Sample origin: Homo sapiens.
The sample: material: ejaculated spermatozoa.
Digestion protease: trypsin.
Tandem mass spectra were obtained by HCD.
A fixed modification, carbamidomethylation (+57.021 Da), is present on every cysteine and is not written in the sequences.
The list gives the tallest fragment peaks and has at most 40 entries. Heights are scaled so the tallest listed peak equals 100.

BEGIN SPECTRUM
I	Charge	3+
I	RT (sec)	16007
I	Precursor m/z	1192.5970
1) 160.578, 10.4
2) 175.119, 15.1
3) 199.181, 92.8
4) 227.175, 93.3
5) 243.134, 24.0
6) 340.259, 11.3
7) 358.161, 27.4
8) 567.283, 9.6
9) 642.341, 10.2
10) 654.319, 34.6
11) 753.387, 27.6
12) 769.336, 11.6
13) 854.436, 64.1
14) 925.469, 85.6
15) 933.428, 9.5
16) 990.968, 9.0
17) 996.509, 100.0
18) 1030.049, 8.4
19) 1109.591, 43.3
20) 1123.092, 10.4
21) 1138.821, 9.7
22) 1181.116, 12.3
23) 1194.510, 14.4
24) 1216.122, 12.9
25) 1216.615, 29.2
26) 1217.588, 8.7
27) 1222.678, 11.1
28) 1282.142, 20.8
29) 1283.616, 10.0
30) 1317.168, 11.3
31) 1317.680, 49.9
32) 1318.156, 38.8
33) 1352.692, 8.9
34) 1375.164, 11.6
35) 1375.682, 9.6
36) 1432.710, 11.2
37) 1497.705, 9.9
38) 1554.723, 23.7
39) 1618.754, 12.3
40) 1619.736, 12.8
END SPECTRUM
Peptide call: IILEDENDAMADADRLAGPAAAELLAATVSTGFSR via the M+1 peak (good)
Modified residues: none
Chemical formula: C152H248N42O55S
Intensity explained: 73%
Bond coverage: 14 of 34
Protein's organism: Homo sapiens
Matched peaks: y(1) = 175.119, y(5) = 567.283, y(6) = 654.319, y(7) = 753.387, y(8) = 854.436, y(9) = 925.469, y(10) = 996.509, y(11) = 1109.591, y(12) = 1222.678, y(23)^2+ = 1123.092, y(25)^2+ = 1216.122, y(27)^2+ = 1317.168, b(2) = 227.175, b(3) = 340.259, a(2) = 199.181, internal LE = 243.134, internal LED = 358.161, y(25)^2+ iso1 = 1216.615, y(27)^2+ iso1 = 1317.680